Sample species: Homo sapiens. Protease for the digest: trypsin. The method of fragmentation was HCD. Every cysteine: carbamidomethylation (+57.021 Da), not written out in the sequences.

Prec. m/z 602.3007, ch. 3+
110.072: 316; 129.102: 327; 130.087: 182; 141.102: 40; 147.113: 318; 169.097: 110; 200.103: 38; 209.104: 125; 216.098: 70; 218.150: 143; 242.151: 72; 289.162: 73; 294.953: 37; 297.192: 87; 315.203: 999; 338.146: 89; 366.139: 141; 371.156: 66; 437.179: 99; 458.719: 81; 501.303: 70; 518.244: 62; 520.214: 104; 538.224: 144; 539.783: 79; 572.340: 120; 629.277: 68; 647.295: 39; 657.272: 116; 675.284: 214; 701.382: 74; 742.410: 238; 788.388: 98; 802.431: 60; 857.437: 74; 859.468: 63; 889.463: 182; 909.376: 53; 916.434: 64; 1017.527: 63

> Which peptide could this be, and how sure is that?
1. [Acetyl]-DAHATHLQSTEASVPAK | 99%

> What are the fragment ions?
147.11 is y(1) | 218.15 is y(2) | 315.20 is y(3) | 501.30 is y(5) | 572.34 is y(6) | 701.38 is y(7) | 802.43 is y(8) | 889.46 is y(9) | 1017.53 is y(10) | 366.14 is b(3) | 437.18 is b(4) | 538.22 is b(5) | 675.28 is b(6) | 338.15 is b(6)++ | 916.43 is b(8) | 458.72 is b(8)++ | 129.10 is y(1)-H2O | 130.09 is y(1)-NH3 | 297.19 is y(3)-H2O | 242.15 is y(5)-H2O++ | 520.21 is b(5)-H2O | 657.27 is b(6)-H2O | 141.10 is int PA-CO | 169.10 is int PA | 209.10 is int AH | 216.10 is int QS | 110.07 is Imm-H

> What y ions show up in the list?
y1, y2, y3, y5, y6, y7, y8, y9 and y10.

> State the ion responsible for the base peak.
m/z 315.203 is labelled y(3), which refers to the last 3 residues (PAK), charge 1+.

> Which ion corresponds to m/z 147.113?
The m/z 147.113 peak is y(1), meaning the last residue (K), charge 1+.

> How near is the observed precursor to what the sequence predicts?
The error is +2.8 ppm, given a calculated m/z of 602.2990.